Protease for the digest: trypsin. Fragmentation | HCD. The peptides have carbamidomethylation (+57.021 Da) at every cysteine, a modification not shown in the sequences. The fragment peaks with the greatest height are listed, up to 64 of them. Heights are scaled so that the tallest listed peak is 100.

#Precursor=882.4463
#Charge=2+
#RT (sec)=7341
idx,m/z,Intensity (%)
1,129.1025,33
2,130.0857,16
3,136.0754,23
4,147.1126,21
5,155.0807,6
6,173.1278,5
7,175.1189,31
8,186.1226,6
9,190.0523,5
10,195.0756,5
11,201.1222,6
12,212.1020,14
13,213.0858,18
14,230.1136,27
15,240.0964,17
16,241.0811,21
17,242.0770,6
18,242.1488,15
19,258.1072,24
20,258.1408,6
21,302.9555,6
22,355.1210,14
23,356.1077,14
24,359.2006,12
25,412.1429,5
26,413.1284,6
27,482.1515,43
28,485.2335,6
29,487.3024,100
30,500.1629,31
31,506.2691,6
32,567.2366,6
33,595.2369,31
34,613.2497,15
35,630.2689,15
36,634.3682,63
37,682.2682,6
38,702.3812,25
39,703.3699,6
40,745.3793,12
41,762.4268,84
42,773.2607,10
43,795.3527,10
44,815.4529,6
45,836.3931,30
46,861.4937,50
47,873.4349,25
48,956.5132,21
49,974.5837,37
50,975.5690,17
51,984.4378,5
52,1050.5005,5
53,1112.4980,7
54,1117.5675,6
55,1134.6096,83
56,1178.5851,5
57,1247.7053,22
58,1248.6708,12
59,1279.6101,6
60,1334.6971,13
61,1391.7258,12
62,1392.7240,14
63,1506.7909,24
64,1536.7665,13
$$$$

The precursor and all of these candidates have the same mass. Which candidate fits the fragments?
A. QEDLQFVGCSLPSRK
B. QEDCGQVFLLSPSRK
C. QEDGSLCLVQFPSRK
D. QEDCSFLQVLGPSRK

Answer: C

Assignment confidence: 0.99
Annotation:
129.1025 y1-H2O
130.0857 y1-NH3
147.1126 y1
173.1278 internal SL-CO
201.1222 internal SL
230.1136 a2
240.0964 b2-H2O
241.0811 b2-NH3
258.1072 b2
355.1210 b3-H2O
356.1077 b3-NH3
412.1429 b4-H2O
413.1284 b4-NH3
487.3024 y4
500.1629 b5-NH3
613.2497 b6-NH3
630.2689 b6
634.3682 y5
745.3793 y13-NH3++
762.4268 y6
861.4937 y7
873.4349 p-H2O++
974.5837 y8
984.4378 b9-H2O
1112.4980 b10-H2O
1117.5675 y9-NH3
1134.6096 y9
1247.7053 y10
1391.7258 y12
1392.7240 y12 iso1
1506.7909 y13